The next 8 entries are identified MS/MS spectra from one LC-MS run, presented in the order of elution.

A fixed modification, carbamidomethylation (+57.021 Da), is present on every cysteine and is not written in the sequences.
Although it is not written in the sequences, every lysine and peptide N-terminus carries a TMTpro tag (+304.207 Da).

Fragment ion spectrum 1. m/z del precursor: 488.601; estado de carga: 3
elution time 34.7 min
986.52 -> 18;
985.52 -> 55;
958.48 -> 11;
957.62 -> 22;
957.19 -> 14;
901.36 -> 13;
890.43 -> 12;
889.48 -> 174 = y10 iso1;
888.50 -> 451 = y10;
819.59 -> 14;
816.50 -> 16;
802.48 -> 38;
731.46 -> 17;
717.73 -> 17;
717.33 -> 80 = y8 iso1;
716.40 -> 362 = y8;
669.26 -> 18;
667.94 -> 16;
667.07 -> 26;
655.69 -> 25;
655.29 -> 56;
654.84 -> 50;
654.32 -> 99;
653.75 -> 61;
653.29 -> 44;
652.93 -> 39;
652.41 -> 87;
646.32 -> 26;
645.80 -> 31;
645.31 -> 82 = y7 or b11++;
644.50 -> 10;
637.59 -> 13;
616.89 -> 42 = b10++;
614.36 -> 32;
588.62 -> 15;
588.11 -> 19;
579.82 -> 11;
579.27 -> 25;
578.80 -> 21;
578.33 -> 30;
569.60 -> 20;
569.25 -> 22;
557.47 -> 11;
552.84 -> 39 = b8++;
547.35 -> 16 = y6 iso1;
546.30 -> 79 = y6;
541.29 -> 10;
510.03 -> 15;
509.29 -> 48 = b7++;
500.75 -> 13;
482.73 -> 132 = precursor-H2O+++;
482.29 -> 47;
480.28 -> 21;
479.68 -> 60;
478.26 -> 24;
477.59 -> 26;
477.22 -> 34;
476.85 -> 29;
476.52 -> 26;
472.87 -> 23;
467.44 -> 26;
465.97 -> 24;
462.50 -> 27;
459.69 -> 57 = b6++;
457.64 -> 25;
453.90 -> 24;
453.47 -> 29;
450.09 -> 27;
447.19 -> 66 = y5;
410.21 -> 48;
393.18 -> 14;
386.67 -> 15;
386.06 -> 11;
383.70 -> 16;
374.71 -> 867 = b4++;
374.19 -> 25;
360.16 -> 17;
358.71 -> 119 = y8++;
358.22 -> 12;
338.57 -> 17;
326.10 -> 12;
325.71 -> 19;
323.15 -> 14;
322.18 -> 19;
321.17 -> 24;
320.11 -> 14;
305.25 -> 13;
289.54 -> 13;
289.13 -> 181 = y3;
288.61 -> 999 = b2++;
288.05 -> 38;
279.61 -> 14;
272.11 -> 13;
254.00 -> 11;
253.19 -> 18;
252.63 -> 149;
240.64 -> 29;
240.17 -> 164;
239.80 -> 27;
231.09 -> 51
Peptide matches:
  RDGDAVVSAGGR: 99%
Mods: only the fixed ones
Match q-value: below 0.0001
Protein match: Phosphoribosylamine--glycine ligase (purD, A0A291QBS9)
Residues: 411-422
Precursor neutral mass: 1462.781 Da

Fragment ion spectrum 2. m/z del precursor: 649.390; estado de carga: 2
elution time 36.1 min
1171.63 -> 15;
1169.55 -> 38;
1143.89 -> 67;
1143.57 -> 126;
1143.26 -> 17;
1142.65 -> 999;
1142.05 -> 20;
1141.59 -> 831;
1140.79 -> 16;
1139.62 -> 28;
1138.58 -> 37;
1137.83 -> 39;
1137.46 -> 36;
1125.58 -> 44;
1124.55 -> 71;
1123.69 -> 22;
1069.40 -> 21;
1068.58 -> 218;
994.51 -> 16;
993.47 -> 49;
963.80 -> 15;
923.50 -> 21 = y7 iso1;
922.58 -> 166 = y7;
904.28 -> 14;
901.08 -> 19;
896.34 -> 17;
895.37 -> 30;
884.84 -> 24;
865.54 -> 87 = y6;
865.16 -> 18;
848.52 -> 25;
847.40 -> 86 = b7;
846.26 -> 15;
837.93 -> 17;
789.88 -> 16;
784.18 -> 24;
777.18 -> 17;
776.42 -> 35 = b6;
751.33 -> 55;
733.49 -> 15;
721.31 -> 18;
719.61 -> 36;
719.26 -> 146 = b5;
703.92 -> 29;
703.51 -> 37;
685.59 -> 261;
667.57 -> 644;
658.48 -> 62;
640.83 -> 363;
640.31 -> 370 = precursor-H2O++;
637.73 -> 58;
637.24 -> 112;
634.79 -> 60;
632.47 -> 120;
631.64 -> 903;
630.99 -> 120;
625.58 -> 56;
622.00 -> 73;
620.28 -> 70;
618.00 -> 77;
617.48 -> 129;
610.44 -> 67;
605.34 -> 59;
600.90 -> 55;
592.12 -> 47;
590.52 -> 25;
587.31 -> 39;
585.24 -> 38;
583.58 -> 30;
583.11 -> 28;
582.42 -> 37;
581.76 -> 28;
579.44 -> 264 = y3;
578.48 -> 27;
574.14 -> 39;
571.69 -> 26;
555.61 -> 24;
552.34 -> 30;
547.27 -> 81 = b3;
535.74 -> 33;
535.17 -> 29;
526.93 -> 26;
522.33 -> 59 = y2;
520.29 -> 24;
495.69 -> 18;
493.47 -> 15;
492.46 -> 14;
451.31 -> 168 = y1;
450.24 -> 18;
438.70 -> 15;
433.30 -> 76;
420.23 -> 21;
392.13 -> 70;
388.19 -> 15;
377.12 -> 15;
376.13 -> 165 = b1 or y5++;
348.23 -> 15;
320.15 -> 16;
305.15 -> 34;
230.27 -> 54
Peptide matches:
  AGNTAGAK: 99%
Mods: only the fixed ones
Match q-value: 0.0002
Protein match: Glycosyl hydrolase (KY5_7052c, A0A291QJS6)
Residues: 418-425
Precursor neutral mass: 1296.765 Da

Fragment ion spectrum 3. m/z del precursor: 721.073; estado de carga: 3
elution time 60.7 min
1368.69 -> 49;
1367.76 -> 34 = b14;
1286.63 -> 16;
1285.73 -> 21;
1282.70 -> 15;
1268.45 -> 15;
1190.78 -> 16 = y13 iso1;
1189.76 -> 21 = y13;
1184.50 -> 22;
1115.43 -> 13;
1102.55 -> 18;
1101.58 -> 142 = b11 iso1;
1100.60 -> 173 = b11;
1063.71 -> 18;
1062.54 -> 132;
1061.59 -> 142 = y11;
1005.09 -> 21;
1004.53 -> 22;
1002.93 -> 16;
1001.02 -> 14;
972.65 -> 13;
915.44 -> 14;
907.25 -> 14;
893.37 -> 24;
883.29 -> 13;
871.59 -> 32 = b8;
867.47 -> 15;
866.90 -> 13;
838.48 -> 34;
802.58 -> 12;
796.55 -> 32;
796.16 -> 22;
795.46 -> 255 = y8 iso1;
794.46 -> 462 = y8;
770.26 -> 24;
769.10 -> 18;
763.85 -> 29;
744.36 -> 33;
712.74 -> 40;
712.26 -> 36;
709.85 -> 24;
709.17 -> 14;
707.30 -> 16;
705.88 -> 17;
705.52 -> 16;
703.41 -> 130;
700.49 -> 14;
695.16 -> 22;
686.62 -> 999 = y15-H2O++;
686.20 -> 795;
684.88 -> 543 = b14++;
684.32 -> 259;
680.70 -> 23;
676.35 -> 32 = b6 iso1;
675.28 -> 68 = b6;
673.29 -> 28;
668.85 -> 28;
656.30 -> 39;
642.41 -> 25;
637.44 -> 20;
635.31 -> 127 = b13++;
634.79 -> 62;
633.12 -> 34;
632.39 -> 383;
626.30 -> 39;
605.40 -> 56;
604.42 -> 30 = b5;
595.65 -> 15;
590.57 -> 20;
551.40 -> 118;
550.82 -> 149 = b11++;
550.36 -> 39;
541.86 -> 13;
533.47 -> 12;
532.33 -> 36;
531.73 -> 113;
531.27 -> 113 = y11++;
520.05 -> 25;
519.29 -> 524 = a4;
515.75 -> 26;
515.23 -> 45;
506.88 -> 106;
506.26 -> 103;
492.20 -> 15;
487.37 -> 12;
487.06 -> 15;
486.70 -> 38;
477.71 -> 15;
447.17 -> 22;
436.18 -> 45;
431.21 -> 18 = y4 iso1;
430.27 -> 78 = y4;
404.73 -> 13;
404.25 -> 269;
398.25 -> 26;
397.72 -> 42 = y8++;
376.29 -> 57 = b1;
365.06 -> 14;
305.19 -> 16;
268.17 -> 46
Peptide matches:
  AGGGGAPVTGAPAVPAPVPSAR: 99%
Mods: only the fixed ones
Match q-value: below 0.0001
Protein match: Malonyl CoA-acyl carrier protein transacylase (KY5_2299c, A0A291Q757)
Residues: 1001-1022
Precursor neutral mass: 2160.197 Da

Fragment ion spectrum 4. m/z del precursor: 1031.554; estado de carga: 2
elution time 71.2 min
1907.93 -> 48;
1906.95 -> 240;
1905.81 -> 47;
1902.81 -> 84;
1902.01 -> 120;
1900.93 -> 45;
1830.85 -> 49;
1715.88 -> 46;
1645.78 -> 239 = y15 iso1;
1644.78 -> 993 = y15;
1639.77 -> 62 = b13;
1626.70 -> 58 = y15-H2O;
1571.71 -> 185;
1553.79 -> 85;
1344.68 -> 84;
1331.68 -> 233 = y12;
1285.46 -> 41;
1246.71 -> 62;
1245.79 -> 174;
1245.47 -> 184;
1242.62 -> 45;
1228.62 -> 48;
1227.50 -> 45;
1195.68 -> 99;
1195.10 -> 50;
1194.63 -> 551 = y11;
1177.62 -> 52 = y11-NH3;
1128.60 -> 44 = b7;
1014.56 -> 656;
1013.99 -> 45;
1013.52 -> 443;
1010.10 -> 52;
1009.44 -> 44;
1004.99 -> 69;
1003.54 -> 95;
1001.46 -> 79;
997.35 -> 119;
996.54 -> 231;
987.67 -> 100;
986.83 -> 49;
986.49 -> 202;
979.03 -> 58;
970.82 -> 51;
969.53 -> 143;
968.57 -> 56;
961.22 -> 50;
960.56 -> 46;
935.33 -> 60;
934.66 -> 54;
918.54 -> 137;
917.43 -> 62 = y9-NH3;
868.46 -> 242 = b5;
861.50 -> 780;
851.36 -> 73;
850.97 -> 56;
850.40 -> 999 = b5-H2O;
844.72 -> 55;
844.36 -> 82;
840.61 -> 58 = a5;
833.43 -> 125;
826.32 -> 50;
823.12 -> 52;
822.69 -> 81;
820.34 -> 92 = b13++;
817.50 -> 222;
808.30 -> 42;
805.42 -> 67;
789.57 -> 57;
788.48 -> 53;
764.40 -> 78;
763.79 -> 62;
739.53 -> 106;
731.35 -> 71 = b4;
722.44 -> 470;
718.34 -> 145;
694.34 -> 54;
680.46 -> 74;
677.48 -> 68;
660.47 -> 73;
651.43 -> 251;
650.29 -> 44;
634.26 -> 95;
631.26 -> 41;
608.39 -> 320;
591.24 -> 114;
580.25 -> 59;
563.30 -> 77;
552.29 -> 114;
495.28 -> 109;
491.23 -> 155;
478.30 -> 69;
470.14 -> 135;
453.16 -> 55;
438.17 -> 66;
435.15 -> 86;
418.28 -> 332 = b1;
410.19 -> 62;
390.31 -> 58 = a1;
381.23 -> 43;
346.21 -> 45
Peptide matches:
  LPSEHPYGNGVAIFTR: 90%
Mods: only the fixed ones
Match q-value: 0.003
Protein match: methylmalonate-semialdehyde dehydrogenase (CoA acylating) (KY5_7614, A0A291QM61)
Residues: 404-419
Precursor neutral mass: 2061.093 Da

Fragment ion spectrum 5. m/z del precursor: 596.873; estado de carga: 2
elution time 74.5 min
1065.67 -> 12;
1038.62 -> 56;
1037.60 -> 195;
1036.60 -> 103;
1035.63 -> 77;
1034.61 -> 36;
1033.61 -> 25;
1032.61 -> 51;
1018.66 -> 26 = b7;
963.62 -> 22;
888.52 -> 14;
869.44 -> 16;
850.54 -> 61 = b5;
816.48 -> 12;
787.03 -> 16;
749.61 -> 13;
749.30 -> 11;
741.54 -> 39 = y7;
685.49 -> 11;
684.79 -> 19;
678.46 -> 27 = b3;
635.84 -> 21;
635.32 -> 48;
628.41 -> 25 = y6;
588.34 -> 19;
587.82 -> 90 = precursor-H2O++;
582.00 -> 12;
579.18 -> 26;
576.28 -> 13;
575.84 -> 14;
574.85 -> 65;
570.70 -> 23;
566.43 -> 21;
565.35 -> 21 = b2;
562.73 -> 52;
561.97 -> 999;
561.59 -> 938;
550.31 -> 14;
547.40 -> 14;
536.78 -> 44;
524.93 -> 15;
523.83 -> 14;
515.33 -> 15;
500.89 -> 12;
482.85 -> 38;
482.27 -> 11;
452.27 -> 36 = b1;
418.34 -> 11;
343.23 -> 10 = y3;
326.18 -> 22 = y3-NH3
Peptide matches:
  FLLATPAR: 90%
Mods: only the fixed ones
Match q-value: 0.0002
Protein match: 4-alpha-glucanotransferase (KY5_2788c, A0A291Q8G0)
Residues: 623-630
Precursor neutral mass: 1191.731 Da

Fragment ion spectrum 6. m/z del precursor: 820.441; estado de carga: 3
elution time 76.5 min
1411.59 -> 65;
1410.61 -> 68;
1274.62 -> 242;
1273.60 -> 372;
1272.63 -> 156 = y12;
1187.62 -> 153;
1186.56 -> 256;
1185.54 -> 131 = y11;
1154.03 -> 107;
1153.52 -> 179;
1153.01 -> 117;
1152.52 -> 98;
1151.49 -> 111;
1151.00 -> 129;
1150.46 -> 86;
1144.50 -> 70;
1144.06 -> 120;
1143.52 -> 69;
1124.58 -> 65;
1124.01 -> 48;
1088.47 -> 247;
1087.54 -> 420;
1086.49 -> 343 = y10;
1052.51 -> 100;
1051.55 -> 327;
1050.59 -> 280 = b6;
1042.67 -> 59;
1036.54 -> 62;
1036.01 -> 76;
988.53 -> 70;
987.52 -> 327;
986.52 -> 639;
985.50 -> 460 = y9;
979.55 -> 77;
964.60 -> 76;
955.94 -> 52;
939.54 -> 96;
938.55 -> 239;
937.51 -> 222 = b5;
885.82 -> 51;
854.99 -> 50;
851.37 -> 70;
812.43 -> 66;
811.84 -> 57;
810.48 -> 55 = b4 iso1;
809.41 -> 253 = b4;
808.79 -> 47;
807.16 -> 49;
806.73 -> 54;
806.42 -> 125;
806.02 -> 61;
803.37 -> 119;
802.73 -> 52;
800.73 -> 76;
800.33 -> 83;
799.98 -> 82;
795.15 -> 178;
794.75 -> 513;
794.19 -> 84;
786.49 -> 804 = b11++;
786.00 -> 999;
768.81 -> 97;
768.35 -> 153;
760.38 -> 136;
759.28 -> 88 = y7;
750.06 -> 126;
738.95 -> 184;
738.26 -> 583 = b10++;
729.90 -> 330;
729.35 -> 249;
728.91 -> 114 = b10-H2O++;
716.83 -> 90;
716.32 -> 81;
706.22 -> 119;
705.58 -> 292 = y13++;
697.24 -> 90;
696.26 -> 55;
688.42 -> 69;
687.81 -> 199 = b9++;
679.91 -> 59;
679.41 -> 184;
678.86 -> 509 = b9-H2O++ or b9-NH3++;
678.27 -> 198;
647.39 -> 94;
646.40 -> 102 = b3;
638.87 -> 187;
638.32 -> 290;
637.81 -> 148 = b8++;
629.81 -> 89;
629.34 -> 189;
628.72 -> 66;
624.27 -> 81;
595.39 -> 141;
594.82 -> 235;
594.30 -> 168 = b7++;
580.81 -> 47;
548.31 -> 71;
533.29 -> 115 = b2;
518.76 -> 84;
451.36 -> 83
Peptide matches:
  LDLYQIHSVTPESPALTDR: 99%
Mods: only the fixed ones
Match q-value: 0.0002
Protein match: L-fuco-beta-pyranose dehydrogenase (KY5_1356c, A0A291Q4I1)
Residues: 138-156
Precursor neutral mass: 2458.301 Da

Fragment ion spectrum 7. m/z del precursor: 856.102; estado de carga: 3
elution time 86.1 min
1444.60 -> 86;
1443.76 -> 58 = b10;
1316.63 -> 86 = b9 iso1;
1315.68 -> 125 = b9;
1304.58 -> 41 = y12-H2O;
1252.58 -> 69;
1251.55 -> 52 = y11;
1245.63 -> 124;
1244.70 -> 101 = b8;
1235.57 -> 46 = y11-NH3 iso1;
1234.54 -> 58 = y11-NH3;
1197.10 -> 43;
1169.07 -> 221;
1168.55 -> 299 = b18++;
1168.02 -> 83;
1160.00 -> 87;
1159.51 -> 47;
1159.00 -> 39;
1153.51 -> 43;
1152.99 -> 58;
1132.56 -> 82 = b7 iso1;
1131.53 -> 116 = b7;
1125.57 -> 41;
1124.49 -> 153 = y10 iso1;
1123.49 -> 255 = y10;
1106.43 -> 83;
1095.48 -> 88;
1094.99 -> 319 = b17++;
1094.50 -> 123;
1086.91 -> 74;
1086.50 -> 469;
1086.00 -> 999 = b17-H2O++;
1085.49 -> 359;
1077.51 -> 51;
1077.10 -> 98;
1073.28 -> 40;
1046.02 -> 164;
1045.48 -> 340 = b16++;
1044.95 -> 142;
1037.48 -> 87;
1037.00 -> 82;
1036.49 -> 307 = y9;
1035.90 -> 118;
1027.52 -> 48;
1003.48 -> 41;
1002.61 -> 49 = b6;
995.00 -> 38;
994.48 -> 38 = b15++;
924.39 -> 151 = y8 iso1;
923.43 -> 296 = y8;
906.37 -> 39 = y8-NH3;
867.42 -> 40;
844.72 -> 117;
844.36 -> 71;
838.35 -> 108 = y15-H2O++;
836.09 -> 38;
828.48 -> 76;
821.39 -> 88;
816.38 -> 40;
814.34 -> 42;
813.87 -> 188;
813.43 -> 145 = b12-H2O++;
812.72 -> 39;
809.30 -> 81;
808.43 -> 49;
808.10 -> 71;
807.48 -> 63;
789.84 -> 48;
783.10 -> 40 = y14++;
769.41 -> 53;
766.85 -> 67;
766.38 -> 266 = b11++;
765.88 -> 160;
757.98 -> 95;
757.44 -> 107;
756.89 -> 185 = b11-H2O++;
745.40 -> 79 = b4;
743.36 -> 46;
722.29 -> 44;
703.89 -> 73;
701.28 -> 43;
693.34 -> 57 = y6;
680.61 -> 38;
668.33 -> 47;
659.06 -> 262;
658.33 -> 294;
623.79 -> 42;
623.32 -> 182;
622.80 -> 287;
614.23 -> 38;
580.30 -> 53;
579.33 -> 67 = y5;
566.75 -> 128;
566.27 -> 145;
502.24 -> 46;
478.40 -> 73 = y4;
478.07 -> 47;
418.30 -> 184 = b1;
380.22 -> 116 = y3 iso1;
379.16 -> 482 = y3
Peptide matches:
  LPTEQEELAQSLDDNTVFGR: 99%
Mods: only the fixed ones
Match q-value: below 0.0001
Protein match: Putative integral membrane ATPase (KY5_3620, A0A291QAQ9)
Residues: 512-531
Precursor neutral mass: 2565.284 Da

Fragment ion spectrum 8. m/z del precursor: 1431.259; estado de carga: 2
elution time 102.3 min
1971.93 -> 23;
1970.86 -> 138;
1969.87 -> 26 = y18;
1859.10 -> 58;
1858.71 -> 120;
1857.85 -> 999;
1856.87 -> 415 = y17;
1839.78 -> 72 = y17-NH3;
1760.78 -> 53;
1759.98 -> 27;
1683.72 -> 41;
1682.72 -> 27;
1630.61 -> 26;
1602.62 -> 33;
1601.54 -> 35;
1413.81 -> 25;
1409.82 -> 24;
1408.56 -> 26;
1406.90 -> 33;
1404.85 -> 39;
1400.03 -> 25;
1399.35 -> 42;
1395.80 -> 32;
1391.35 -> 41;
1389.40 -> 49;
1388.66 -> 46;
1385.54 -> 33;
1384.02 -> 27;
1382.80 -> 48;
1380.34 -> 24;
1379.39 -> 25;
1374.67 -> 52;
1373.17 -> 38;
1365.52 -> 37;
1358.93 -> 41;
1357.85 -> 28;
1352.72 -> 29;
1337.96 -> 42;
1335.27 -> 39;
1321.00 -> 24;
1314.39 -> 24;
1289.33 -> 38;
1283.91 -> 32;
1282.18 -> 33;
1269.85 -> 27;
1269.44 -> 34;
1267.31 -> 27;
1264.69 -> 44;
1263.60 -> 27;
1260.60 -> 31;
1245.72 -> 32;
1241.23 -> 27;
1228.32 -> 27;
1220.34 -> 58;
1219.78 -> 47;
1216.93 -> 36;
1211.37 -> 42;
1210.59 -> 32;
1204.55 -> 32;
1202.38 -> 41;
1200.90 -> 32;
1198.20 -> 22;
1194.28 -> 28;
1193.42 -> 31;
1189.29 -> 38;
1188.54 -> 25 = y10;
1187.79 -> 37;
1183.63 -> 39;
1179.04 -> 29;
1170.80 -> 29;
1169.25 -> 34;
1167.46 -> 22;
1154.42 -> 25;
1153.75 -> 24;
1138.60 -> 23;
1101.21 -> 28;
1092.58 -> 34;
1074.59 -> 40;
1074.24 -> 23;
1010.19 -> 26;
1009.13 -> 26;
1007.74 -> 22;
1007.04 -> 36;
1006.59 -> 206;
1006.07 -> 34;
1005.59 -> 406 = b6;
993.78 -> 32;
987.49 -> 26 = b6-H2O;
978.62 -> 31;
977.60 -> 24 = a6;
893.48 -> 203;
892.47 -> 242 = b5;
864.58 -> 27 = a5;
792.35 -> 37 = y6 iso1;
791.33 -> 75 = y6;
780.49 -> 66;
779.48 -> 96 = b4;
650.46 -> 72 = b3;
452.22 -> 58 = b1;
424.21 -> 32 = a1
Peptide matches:
  FVVELIPGTVEQGNPADTLWTDR: 99%
Mods: only the fixed ones
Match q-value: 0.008
Protein match: Lipoprotein (KY5_1924c, A0A291Q5Q7)
Residues: 208-230
Precursor neutral mass: 2860.503 Da

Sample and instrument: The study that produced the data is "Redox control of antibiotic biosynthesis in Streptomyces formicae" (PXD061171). Sample organism: Streptomyces formicae. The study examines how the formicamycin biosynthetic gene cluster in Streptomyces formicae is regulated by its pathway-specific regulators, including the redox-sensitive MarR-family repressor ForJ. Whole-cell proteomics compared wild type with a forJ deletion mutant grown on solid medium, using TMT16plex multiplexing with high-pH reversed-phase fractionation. Experimental condition: material: whole-cell biomass; medium: SFM agar; time: 5 days growth. Peptides were generated by digestion with trypsin. The fragmentation method was CID, and the measurements were made on Orbitrap Eclipse. Fragment m/z values are accurate only to about 0.5.